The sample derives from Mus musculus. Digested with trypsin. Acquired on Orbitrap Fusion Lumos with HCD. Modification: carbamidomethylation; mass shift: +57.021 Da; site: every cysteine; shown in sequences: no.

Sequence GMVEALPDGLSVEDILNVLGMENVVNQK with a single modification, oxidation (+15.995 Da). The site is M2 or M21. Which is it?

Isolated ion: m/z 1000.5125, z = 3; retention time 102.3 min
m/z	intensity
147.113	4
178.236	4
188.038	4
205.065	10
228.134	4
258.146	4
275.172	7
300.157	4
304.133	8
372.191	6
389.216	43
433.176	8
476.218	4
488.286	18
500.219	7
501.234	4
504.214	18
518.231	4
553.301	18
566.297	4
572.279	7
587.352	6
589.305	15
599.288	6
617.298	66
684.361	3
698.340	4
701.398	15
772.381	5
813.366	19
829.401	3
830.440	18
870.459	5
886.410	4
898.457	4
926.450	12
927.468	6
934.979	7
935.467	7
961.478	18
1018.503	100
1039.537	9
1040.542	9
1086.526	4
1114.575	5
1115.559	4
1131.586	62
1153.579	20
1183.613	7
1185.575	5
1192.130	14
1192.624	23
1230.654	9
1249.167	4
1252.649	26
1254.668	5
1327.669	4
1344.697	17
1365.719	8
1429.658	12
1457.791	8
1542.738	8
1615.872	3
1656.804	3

The position is M2, as in GM(+15.99)VEALPDGLSVEDILNVLGMENVVNQK. On the basis of b(6) at 617.298, y(9) at 1018.503 and y(10) at 1131.586, the site that fits is M2, not M21.

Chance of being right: 99%
Interpreted peaks: [(147.11, "y(1)"), (275.17, "y(2)"), (389.22, "y(3)"), (488.29, "y(4)"), (587.35, "y(5)"), (701.40, "y(6)"), (830.44, "y(7)"), (961.48, "y(8)"), (1018.50, "y(9)"), (1131.59, "y(10)"), (566.30, "y(10)^2"), (1230.65, "y(11)"), (1344.70, "y(12)"), (1457.79, "y(13)"), (1192.13, "y(22)^2"), (205.07, "b(2)"), (304.13, "b(3)"), (433.18, "b(4)"), (504.21, "b(5)"), (617.30, "b(6)"), (886.41, "b(9)"), (1086.53, "b(11)"), (1185.58, "b(12)"), (1429.66, "b(14)"), (1542.74, "b(15)"), (258.15, "y(2)-NH3"), (372.19, "y(3)-NH3"), (684.36, "y(6)-NH3"), (1327.67, "y(12)-NH3"), (1183.61, "y(22)-NH3^2"), (553.30, "b(6)-CH4SO"), (599.29, "b(6)-H2O"), (476.22, "a(5)"), (589.31, "a(6)"), (228.13, "int LN"), (300.16, "int VEA"), (1192.62, "y(22)^2 M+1")]